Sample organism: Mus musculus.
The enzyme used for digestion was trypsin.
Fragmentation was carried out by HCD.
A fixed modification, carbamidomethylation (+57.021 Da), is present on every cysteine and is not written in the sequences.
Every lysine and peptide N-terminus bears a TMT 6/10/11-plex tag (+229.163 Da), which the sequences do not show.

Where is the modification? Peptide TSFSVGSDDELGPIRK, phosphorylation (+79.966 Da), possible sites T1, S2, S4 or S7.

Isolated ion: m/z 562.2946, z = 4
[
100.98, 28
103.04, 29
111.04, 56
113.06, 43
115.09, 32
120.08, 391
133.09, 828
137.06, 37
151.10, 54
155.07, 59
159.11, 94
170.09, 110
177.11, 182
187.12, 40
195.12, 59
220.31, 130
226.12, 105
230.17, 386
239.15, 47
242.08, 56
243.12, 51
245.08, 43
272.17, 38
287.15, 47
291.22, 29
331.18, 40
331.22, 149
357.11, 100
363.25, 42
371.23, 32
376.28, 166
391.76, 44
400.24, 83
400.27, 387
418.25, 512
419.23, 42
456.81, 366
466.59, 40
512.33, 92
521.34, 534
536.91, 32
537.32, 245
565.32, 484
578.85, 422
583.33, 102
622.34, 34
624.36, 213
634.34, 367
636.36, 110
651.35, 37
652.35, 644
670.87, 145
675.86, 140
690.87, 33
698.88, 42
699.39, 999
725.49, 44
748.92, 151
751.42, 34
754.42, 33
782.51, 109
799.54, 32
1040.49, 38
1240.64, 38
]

Agreement with b4 at 652.35 and b5 at 751.42 is found for S7 but not for S4. The fragment evidence, b2 at 418.25, b3 at 565.32 and b4 at 652.35, agrees with S7 but not with S2. Putting the modification on S7 matches b2 at 418.25, b3 at 565.32 and b4 at 652.35; putting it on T1 does not. The peptide is TSFSVGS[Phospho]DDELGPIRK; the site is S7.

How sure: 0.99
Marked peaks: immonium F (120.08) | intact tag (230.17) | internal DE (245.08) | b1 (331.22) | y4-NH3++ (363.25) | y1 (376.28) | y5-NH3++ (391.76) | b2-H2O (400.24) | y5++ (400.27) | b2 (418.25) | y6++ (456.81) | y7-H2O++ (512.33) | y7++ (521.34) | a3 (537.32) | b3 (565.32) | y8++ (578.85) | a4 (624.36) | b4-H2O (634.34) | y9++ (636.36) | b4 (652.35) | y10-H3PO4++ (670.87) | y11-H3PO4++ (699.39) | y4-NH3 (725.49) | y12-H3PO4++ (748.92) | b5 (751.42) | y5-NH3 (782.51) | y5 (799.54)